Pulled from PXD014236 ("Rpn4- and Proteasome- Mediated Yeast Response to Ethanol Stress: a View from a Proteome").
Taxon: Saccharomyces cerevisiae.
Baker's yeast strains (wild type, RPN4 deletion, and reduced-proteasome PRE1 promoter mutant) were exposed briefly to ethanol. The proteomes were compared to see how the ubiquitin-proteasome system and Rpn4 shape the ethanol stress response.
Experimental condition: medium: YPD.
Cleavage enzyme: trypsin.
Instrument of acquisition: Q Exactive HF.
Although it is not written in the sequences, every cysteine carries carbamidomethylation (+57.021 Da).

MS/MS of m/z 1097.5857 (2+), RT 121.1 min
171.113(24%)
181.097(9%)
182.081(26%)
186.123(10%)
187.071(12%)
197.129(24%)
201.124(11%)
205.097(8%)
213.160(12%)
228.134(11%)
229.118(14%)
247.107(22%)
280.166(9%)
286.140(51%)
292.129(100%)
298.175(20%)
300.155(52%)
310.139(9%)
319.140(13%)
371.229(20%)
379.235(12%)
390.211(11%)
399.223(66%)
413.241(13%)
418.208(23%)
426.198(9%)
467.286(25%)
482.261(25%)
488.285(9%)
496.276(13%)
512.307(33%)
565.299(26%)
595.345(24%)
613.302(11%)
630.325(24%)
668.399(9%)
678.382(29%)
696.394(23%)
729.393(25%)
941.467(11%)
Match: LGEVITTIPTIGFNVETVQY
Confidence in the match: 90%
Modifications: none; Chemical formula: C101H160N22O32; Calculated mass: 2193.1569 Da; Precursor mass error: -0.0 ppm; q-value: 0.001; Precursor neutral mass: 2193.157 Da; Residues whose order the peaks leave open: L1-G2, T6-V18
Assignments:
182.081  y_1+
310.139  y_2+
171.113  b_2+
300.155  b_3+
399.223  b_4+
512.307  b_5+
292.129  y_2-H2O+
595.345  b_6-H2O+
696.394  b_7-H2O+
371.229  a_4+
286.140  internal GEV
319.140  internal GFN
413.241  internal TTIP
418.208  internal GFNV
630.325  internal PTIGFN